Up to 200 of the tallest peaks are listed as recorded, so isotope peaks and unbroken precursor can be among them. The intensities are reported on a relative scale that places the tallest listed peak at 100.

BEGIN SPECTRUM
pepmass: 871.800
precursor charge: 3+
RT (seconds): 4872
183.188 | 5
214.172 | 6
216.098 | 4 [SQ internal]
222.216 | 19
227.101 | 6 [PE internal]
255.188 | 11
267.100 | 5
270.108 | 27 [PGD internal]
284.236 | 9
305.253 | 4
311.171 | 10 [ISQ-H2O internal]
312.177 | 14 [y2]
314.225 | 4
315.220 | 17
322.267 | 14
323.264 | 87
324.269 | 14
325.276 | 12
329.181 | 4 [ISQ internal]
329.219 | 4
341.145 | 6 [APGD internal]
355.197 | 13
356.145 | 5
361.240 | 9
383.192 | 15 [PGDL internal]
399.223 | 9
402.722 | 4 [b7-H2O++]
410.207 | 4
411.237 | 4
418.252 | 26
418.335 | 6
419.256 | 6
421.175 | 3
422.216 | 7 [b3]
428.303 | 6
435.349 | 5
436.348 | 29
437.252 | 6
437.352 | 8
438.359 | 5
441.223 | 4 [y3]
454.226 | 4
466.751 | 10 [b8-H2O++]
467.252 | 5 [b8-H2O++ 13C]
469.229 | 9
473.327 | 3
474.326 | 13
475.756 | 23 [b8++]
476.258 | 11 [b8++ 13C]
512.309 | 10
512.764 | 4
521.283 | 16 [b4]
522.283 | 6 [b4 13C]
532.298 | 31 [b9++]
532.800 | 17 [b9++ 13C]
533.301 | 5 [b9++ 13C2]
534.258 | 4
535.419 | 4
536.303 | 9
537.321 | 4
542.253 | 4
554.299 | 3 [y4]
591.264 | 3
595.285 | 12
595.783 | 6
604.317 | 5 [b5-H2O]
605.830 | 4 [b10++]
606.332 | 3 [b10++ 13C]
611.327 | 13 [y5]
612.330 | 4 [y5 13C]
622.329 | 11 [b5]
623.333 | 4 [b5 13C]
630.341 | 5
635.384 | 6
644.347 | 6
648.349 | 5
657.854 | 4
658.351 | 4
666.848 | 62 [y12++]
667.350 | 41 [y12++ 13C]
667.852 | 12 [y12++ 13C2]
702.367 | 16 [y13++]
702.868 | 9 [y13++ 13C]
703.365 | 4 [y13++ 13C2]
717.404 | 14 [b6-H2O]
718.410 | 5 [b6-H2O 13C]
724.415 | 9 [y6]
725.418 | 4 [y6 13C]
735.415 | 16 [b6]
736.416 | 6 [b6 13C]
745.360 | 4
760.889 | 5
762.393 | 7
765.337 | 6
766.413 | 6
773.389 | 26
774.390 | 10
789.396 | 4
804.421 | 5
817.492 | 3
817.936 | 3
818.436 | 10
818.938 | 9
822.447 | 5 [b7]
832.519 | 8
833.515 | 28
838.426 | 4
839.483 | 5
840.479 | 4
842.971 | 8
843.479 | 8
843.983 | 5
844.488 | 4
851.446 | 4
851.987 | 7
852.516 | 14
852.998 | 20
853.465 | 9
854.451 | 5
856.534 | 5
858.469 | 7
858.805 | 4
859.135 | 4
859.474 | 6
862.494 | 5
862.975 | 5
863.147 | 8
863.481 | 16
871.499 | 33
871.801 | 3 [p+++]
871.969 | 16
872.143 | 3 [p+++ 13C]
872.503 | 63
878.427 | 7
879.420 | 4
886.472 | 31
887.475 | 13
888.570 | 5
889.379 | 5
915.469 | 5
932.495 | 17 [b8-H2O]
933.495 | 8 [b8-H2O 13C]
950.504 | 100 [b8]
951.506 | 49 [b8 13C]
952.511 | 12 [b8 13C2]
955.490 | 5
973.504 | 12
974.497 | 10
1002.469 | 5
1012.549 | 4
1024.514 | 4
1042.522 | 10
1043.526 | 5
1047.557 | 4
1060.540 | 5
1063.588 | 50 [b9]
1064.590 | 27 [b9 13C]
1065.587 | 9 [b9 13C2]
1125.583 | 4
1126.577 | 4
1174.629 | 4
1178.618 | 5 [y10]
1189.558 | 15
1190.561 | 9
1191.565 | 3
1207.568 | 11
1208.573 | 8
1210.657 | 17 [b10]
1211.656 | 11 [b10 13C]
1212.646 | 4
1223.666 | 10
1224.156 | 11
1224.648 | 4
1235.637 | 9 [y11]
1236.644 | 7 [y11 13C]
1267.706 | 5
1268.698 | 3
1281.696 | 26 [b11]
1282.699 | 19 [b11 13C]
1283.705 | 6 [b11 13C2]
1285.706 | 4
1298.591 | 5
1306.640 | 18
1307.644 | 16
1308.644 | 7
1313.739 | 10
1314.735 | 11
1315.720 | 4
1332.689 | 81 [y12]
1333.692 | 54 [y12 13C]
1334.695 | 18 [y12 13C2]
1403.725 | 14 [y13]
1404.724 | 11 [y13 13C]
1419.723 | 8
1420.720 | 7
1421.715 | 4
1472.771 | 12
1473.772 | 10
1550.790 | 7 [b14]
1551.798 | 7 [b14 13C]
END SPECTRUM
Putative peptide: (carb)-LQHVTISQLFAPGDLPELGLEHR, probability 0.99
Modifications: carbamylation on the N-terminus | Formula: C117H185N33O35 | Theoretical neutral mass: 2612.3711 Da | Share of listed intensity explained: 46% | Cleavages seen: 17 of 22 | Protein match: E3 ubiquitin-protein ligase RNF213 (RNF213, Q63HN8) | Residues: 3458-3480 | Observed mass: 2612.378 Da | Order not shown by the fragments: L1-H3, L15-E17, H22-R23

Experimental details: The sample was obtained from Homo sapiens. Sample details: strain: BT-474; material: cultured breast cancer cells; extract: full proteome, hydrophilic strong anion exchange fractionation; fraction: 16. The peptides result from digestion with trypsin. MS2 fragmentation method: HCD.